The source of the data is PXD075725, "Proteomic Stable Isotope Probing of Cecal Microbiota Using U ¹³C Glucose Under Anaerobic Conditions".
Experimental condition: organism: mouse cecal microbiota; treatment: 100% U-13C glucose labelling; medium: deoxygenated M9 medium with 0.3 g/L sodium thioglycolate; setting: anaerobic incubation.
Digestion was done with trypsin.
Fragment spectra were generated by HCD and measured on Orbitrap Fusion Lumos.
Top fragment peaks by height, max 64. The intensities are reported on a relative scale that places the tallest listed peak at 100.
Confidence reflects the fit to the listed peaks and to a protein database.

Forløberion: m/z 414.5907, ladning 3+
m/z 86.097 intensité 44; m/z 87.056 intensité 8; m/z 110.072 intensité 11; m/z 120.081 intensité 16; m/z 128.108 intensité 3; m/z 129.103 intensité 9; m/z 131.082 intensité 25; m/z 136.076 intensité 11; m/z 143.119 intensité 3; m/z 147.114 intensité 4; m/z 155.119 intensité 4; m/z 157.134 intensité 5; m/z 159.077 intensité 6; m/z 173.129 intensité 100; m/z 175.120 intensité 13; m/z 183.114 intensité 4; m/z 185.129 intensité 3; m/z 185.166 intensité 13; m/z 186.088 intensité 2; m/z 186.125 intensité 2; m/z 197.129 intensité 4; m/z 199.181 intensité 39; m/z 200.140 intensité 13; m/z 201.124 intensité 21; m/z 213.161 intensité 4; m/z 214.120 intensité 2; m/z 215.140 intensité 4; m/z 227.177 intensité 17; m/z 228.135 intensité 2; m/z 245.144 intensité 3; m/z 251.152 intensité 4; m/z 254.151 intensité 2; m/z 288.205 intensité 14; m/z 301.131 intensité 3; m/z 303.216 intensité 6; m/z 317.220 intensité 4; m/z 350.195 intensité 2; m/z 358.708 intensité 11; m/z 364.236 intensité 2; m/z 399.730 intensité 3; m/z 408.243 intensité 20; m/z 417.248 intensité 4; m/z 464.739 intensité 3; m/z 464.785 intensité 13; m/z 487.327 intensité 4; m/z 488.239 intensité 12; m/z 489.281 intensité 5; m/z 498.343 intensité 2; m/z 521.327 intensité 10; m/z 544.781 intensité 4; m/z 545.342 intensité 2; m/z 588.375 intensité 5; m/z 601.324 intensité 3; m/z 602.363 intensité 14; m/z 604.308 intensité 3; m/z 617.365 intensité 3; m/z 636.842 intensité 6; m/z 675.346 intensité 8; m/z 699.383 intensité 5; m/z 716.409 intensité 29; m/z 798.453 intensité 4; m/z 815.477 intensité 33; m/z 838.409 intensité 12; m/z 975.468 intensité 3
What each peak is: 175.120 y1 +R, 288.205 y2 +I, 417.248 y3 +E, 545.342 y4 +K, 602.363 y5 +G, 716.409 y6 +N, 358.708 y6++, 815.477 y7 +V, 408.243 y7++, 464.785 y8++ +I, 521.327 y9++ +L, 201.124 b2 +SL, 699.383 y6-NH3, 350.195 y6-NH3++, 798.453 y7-NH3, 399.730 y7-NH3++, 183.114 b2-H2O, 173.129 a2, 185.166 int IV-CO, 186.125 int GK, 199.181 int LL-CO, 213.161 int IV, 214.120 int VN, 227.177 int LL, 86.097 Imm-L/I, 87.056 Imm-N
Leading candidate: SLLIVNGKEIR (0.99)
Modifications: none
Elemental formula: C55H100N16O16
Calculated monoisotopic mass: 1240.7503 Da
Share of listed intensity explained: 66%
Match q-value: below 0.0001
Measured neutral mass: 1240.750 Da